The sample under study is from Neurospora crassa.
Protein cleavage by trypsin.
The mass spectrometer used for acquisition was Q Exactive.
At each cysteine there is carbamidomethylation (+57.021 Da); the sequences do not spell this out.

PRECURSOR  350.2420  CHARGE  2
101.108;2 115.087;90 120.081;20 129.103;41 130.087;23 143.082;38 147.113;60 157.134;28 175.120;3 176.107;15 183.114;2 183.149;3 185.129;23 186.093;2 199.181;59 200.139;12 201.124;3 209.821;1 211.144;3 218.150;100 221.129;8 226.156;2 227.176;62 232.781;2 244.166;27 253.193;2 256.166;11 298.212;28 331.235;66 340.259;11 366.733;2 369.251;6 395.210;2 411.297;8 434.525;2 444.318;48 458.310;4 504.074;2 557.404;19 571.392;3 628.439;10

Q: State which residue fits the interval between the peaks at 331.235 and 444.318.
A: Between the peaks lies a gap of 113.083, matching leucine or isoleucine (L/I), for which the residue mass is 113.084.

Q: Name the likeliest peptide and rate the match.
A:
* AAIIIAK (0.99)

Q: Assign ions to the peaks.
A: Imm-K 101.108, a2+ 115.087, y1-H2O+ 129.103, y1-NH3+ 130.087, b2+ 143.082, y1+ 147.113, internal AI-CO 157.134, internal AI 185.129, internal II-CO 199.181, y2-H2O+ 200.139, y2-NH3+ 201.124, y2+ 218.150, internal II 227.176, b3+ 256.166, internal AII 298.212, y3+ 331.235, internal III 340.259, b4+ 369.251, internal AIII 411.297, y4+ 444.318, y5+ 557.404, y6+ 628.439

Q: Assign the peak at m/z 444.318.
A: The peak at m/z 444.318 is assigned to y4+, which represents the last 4 residues (IIAK), charge 1+.

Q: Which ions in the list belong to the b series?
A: b2, b3 and b4.

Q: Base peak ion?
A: Peak at m/z 218.150, assigned y2+: the last 2 residues (AK), charge 1+.